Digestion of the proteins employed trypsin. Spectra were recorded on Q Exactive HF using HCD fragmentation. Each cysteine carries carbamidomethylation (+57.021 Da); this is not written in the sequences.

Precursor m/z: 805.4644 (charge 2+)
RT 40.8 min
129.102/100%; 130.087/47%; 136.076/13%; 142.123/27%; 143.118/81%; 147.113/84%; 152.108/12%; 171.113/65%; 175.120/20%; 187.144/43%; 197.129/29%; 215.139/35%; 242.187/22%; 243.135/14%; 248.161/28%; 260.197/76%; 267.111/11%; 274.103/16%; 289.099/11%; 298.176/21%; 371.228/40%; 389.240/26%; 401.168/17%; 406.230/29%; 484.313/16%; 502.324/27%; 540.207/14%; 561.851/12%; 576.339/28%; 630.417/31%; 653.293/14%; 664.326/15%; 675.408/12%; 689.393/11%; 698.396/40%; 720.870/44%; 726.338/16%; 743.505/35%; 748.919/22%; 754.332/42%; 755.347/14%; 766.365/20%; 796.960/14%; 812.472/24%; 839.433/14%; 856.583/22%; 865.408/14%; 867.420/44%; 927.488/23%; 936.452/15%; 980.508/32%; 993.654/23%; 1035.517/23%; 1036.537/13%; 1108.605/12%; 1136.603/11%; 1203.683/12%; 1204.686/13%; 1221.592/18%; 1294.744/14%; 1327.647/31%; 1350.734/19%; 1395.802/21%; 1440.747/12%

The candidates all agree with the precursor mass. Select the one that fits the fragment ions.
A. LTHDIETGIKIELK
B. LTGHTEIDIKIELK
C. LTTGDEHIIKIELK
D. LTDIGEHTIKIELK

C, namely LTTGDEHIIKIELK. b and y ions with a match: 14 for A, 14 for B, 19 for C and 15 for D.

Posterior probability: 0.99
Fragment assignments: 129.102: y1-H2O | 130.087: y1-NH3 | 147.113: y1 | 187.144: a2 | 197.129: b2-H2O | 215.139: b2 | 242.187: y2-H2O | 243.135: int IE | 260.197: y2 | 267.111: int EH | 274.103: int TGD | 298.176: b3-H2O | 371.228: y3-H2O | 389.240: y3 | 484.313: y4-H2O | 502.324: y4 | 561.851: y9++ | 630.417: y5 | 689.393: y12-H2O++ | 698.396: y12++ | 726.338: a7 | 743.505: y6 | 748.919: y13++ | 754.332: b7 | 796.960: p-NH3++ | 839.433: a8 | 856.583: y7 | 867.420: b8 | 980.508: b9 | 993.654: y8 | 1108.605: b10 | 1203.683: b11-H2O | 1204.686: b11-H2O isotope | 1294.744: y11 | 1350.734: b12 | 1395.802: y12
Likely co-fragmented peptide: AVLGDDLDHVAVSATK (2+, m/z 805.92): 171.113: b2 | 248.161: y2 | 406.230: y4 | 576.339: y6 | 675.408: y7 | 927.488: y9 | 1035.517: b10 | 1327.647: y13